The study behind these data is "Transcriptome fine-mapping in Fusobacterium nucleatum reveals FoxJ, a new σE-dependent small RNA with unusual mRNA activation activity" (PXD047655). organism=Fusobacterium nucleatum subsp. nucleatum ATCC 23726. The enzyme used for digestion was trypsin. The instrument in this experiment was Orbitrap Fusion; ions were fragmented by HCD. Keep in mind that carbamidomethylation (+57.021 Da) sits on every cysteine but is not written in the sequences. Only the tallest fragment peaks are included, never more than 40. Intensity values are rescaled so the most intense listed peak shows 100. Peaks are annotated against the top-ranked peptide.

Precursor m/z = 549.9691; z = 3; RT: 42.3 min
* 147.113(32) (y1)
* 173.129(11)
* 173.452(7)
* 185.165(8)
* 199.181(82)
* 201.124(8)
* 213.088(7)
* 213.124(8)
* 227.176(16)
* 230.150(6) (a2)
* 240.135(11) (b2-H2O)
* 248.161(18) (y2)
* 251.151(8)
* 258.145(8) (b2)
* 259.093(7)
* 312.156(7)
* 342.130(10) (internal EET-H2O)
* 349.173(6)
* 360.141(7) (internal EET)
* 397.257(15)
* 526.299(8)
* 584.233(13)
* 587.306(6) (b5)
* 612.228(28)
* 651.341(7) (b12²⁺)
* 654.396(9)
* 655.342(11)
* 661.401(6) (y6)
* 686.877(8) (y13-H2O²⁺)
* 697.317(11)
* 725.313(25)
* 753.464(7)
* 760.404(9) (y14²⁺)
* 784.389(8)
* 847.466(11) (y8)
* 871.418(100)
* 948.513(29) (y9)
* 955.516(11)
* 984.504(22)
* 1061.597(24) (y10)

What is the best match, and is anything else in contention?
KEETVLTADRGTVTK
Certainty: 99%
Further peaks fit a co-eluting peptide: IISEEEHLK, 2+, precursor 549.30. Ions: 227.176 b2 | 397.257 y3 | 526.299 y4 | 655.342 y5 | 784.389 y6 | 871.418 y7 | 984.504 y8